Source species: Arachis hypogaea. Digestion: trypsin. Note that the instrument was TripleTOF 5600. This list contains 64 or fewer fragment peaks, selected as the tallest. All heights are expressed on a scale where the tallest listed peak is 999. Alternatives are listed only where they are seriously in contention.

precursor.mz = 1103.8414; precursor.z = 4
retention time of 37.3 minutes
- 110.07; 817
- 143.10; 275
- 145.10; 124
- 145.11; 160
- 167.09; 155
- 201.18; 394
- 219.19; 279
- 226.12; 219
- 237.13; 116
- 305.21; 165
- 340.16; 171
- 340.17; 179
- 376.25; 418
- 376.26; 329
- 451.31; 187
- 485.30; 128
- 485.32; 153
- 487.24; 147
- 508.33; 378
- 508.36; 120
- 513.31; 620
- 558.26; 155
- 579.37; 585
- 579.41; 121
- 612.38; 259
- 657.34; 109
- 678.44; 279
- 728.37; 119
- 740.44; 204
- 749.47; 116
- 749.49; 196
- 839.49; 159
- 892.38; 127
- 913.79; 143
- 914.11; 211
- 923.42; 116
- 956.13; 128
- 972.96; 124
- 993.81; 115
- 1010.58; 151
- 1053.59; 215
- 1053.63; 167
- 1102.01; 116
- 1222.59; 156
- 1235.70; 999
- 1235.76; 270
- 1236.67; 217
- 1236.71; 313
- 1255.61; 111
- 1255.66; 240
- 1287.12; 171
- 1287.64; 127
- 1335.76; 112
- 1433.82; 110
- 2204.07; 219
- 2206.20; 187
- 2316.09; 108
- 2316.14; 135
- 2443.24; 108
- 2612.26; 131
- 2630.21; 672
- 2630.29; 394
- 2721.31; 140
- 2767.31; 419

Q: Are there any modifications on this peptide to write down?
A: Yes. Present: an iTRAQ 8-plex tag on the N-terminus, deamidation on N9 and an iTRAQ 8-plex tag on K35.

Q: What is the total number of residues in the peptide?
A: 35 residues.

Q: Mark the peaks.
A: 451.31 (y1+ +K(+304.21)), 508.33 (y2+ +G), 579.37 (y3+ +A), 678.44 (y4+ +V), 749.49 (y5+ +A), 1010.58 (y7+ +NF), 1235.70 (y9+ +PQ), 1433.82 (y11+ +VV), 376.25 (b1+ +(+304.21)-A), 513.31 (b2+ +H), 612.38 (b3+ +V), 740.44 (b4+ +Q), 839.49 (b5+ +V), 1053.59 (b7+ +VD), 1255.66 (b9+ +SN(+0.98)), 2316.14 (b18+), 1222.59 (b19++ +Q), 1287.12 (b20++ +E), 2630.29 (b21+ +G), 2767.31 (b22+ +H), 956.13 (b23+++ +V), 993.81 (b24+++ +L), 2612.26 (b21-H2O+), 485.32 (a2+), 226.12 (internal PQ), 237.13 (internal HV), 558.26 (internal PQNFA), 110.07 (imm(H)), 305.21 (cleaved tag), 1236.71 (y9+ 13C)

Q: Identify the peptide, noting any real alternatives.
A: {"(+304.21)-AHVQVVDSN(+0.98)GDRVFDEELQEGHVLVVPQNFAVAGK(+304.21)": "fairly confident"}

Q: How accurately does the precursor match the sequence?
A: With a calculated m/z of 1103.8328, the error comes to +7.8 ppm.

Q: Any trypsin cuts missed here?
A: Yes: after R12 (1 in all).

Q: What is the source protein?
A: Cupin type-1 domain-containing protein (Ahy_B06g081740, A0A444YLX0), residues 465 to 499; it is shared, with other genes numbering 3.

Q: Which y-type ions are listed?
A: y1, y2, y3, y4, y5, y7, y9 and y11.